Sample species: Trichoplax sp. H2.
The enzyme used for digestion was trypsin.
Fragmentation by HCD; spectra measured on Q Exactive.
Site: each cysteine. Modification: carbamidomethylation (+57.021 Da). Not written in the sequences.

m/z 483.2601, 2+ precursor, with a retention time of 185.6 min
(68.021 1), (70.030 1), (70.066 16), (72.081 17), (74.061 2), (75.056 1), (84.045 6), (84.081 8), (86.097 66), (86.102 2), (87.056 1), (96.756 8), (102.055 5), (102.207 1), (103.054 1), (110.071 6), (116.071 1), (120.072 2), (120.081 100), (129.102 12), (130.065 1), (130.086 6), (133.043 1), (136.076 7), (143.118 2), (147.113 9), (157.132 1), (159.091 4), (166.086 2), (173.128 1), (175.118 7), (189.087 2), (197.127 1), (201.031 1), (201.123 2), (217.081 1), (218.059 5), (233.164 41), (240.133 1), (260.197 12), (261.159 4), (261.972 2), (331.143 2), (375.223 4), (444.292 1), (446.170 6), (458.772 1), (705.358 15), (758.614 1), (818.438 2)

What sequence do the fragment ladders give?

The precursor at m/z 483.2601 with charge 2+ has a neutral mass of 964.506 Da.

Here is the y series, read from the C-terminus and starting from water plus a proton (19.018):
y1 147.113: +128.095 = K
y2 260.197: +113.084 = L/I
y3 375.223: +115.026 = D
y(n) 705.358: +330.135 = a gap (residues unknown)
y(n) 818.438: +113.080 = L/I
Last y -> MH+ (whole peptide): 147.07 = F

Together the steps give FL[330.135]DLK, with each open stretch written as its mass. Mass does not tell L from I, so L stands for either.

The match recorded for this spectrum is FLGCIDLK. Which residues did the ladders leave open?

- GC(cam)I: calculated 330.136, observed 330.135
Its calculated mass is 964.505 Da, and the precursor gives 964.506.

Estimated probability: 98%
Annotated peaks: 84.081 -> imm(K-NH3); 86.097 -> imm(L/I); 120.081 -> imm(F); 129.102 -> y(1)-H2O; 130.086 -> y(1)-NH3; 133.043 -> imm(C(cam)); 147.113 -> y(1); 218.059 -> int GC; 233.164 -> a(2); 260.197 -> y(2); 261.159 -> b(2); 331.143 -> int LGC; 375.223 -> y(3); 446.170 -> int GCID; 705.358 -> y(6); 818.438 -> y(7)